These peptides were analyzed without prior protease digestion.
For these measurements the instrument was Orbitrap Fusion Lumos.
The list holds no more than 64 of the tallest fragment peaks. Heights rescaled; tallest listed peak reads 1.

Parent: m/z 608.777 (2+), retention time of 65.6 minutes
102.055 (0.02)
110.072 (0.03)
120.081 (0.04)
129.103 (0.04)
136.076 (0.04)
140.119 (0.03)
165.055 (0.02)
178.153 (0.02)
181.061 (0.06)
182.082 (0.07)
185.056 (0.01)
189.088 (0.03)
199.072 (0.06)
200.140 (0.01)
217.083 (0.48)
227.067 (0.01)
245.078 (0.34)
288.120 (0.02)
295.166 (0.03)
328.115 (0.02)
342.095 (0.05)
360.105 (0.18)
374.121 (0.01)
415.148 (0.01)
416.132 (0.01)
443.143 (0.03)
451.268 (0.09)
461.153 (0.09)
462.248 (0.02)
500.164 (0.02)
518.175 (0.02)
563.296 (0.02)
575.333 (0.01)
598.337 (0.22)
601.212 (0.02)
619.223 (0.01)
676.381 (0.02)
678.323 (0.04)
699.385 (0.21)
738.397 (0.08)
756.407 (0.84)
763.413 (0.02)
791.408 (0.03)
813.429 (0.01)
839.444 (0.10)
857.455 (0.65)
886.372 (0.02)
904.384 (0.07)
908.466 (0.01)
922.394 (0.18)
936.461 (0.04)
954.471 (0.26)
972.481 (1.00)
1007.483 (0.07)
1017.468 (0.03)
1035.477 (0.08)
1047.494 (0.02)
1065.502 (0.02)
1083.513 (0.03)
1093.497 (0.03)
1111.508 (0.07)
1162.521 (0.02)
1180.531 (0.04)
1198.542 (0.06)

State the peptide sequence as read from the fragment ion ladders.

Given a precursor m/z of 608.777 and a charge of 2+, the neutral mass equals 1215.539 Da.

y series, read from the C-terminus, beginning at water plus a proton (19.018):
y1 182.082: +163.064 = Y
y2 295.166: +113.084 = L/I
y3 451.268: +156.102 = R
y4 598.337: +147.069 = F
y5 699.385: +101.048 = T
y6 756.407: +57.022 = G
y7 857.455: +101.048 = T
y8 972.481: +115.026 = D
MH+ - last y ion: 244.07 = a mass that would fit D + E

Here is the b series, read from the N-terminus and starting from a proton (1.007):
b2 245.078: +244.071 = a mass that would fit D + E, or M(+15.99) + P
b3 360.105: +115.027 = D
b4 461.153: +101.048 = T
b5 518.175: +57.022 = G
b6 619.223: +101.048 = T
b8 922.394: +303.171 = a mass that would fit F + R
b9 1035.477: +113.083 = L/I
Step from the last b ion to MH+ less water: 163.06 = Y

That gives [gap 244.071]DTGTFRLY; these steps do not settle the rest. Leu and Ile weigh the same, so both are written L.

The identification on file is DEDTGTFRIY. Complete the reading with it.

The gap of 244.071 is DE, calculated 244.070.
The whole peptide comes to 1215.541 Da, against 1215.539 measured.

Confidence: 0.99
What each peak is:
102.06 → E immonium
120.08 → F immonium
136.08 → Y immonium
182.08 → y1
217.08 → a2
227.07 → b2-H2O
245.08 → b2
295.17 → y2
342.10 → b3-H2O
360.11 → b3
443.14 → b4-H2O
451.27 → y3
461.15 → b4
462.25 → internal GTFR
500.16 → b5-H2O
518.18 → b5
598.34 → y4
601.21 → b6-H2O
619.22 → b6
699.39 → y5
738.40 → y6-H2O
756.41 → y6
839.44 → y7-H2O
857.46 → y7
904.38 → b8-H2O
922.39 → b8
954.47 → y8-H2O
972.48 → y8
1007.48 → a9
1017.47 → b9-H2O
1035.48 → b9
1083.51 → y9-H2O